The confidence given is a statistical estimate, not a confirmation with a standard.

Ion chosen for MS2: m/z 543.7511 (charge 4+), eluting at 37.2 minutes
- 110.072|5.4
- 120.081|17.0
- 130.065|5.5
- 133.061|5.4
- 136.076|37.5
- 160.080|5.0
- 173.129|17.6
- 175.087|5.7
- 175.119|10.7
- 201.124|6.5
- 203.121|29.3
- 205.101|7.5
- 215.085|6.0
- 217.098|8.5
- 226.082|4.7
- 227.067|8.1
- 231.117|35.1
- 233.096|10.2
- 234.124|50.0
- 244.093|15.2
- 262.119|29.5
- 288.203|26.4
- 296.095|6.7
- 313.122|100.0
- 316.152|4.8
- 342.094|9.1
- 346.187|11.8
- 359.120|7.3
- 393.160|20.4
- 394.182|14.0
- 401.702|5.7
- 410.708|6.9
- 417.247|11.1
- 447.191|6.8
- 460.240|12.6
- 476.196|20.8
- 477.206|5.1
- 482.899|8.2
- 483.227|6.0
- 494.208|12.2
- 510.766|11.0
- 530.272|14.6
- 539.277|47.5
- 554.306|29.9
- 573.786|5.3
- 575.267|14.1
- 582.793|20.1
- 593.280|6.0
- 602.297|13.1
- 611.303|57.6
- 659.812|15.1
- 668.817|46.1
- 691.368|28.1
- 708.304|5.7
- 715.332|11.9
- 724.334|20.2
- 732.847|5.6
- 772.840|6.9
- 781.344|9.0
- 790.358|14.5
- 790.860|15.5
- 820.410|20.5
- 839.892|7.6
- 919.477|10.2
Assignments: y1 at 175.119, y2 at 288.203, y3 at 417.247, y4 at 554.306, y5 at 691.368, y5++ at 346.187, y6 at 820.410, y6++ at 410.708, y7 at 919.477, y7++ at 460.240, y8++ at 510.766, y9++ at 539.277, y10++ at 582.793, y11++ at 611.303, y12++ at 668.817, y13++ at 732.847, y14++ at 790.358, y15++ at 839.892, b2 at 262.119, b3 at 393.160, b4 at 494.208, b5 at 593.280, b6 at 708.304, y6-H2O++ at 401.702, y9-H2O++ at 530.272, y10-H2O++ at 573.786, y11-H2O++ at 602.297, y12-H2O++ at 659.812, y13-NH3++ at 724.334, b4-H2O at 476.196, b5-H2O at 575.267, a2 at 234.124, int TV-CO at 173.129, int TV at 201.124, int MT-CO at 205.101, int MT-H2O at 215.085, int MT at 233.096, int DQ at 244.093, int TVD at 316.152, int DQD at 359.120, int MTVD at 447.191, H immonium at 110.072, F immonium at 120.081, y14++ M+1 at 790.860
Candidate: NFMTVDQDGSGTVEHHELR
ID confidence: 0.99
Intensity explained: 69%; Protein: Grancalcin (GCA, P28676); Order not fixed by the main ion series: N1-F2

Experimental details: Species sampled: Homo sapiens. Fragmentation = HCD.